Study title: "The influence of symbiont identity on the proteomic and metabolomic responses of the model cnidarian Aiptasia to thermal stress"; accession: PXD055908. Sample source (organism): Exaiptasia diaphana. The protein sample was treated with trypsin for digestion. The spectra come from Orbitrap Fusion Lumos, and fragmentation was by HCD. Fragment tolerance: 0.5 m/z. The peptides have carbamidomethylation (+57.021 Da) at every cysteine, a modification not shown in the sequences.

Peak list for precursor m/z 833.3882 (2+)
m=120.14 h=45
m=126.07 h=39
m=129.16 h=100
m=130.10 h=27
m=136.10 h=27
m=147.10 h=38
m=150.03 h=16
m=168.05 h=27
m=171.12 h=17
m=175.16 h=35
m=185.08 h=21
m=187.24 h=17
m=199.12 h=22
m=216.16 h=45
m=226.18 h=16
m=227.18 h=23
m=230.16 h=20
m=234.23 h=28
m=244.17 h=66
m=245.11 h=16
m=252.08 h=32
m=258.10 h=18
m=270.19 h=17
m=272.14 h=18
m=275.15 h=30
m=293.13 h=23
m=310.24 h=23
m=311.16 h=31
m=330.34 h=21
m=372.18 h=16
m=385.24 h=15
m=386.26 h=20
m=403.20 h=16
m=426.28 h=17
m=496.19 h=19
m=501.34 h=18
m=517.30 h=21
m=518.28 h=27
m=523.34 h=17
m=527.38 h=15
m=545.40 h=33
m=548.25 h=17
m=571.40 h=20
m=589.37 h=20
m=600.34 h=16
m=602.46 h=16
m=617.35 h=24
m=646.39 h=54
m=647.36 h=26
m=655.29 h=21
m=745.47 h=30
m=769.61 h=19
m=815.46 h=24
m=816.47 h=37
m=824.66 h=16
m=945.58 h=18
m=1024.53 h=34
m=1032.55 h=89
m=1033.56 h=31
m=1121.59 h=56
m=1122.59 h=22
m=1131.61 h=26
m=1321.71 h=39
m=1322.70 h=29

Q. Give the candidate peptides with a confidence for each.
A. DGFNTVSEAVGADQQK
Probability: 0.99

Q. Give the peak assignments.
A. 120.14 = F immonium; 129.16 = y1-H2O; 147.10 = y1; 258.10 = y2-NH3; 275.15 = y2; 385.24 = y3-H2O; 386.26 = y3-NH3; 403.20 = y3; 501.34 = y4-NH3; 518.28 = y4; 571.40 = y5-H2O; 589.37 = y5; 646.39 = y6; 647.36 = y6 13C; 745.47 = y7; 816.47 = y8; 824.66 = prec-H2O++; 945.58 = y9; 1032.55 = y10; 1033.56 = y10 13C; 1131.61 = y11

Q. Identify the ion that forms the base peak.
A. m/z 129.16 is due to y1-H2O, that is, the last residue (K), charge 1+ after loss of water.